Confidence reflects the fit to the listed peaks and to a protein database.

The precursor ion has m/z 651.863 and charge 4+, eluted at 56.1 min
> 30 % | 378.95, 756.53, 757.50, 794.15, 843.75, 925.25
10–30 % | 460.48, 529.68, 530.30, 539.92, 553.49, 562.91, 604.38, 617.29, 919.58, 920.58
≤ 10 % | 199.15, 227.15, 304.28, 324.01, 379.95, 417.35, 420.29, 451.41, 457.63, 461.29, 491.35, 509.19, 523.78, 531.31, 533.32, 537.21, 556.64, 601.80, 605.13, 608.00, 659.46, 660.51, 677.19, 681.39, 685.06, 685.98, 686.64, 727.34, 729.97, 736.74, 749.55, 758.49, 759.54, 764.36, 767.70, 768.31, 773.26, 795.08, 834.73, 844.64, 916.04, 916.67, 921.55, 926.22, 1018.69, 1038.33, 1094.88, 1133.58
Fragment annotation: 417.35 y3 | 530.30 y4 | 659.46 y5 | 756.53 y6 | 378.95 y6²⁺ | 919.58 y7 | 460.48 y7²⁺ | 533.32 b2 | 539.92 b4²⁺ | 604.38 b5²⁺ | 685.98 b6²⁺ | 736.74 b7²⁺ | 794.15 b8²⁺ | 843.75 b9²⁺ | 925.25 b10²⁺ | 1038.33 b12²⁺ | 834.73 b9-H2O²⁺ | 916.04 b10-H2O²⁺ | 531.31 y4 M+1 | 660.51 y5 M+1 | 757.50 y6 M+1 | 920.58 y7 M+1
Proposed sequence: (+304.21)-DIIK(+304.21)EYTDVYPEIIER 99%
Mods: an iTRAQ 8-plex tag on the N-terminus and an iTRAQ 8-plex tag on K4 | Formula: C105[13C]14H190N26[15N]2O36 | Monoisotopic mass: 2603.4308 Da | Share of listed intensity explained: 73% | Measured neutral mass: 2603.423 Da

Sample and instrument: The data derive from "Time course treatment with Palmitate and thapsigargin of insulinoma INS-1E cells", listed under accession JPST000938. Source organism: Rattus rattus. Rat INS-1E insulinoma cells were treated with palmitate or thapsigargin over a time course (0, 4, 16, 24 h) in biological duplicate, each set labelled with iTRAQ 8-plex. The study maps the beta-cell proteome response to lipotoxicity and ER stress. The enzyme used for digestion was trypsin. Run on LTQ Orbitrap Velos, fragmented with CID. Fragment tolerance: 0.5 m/z.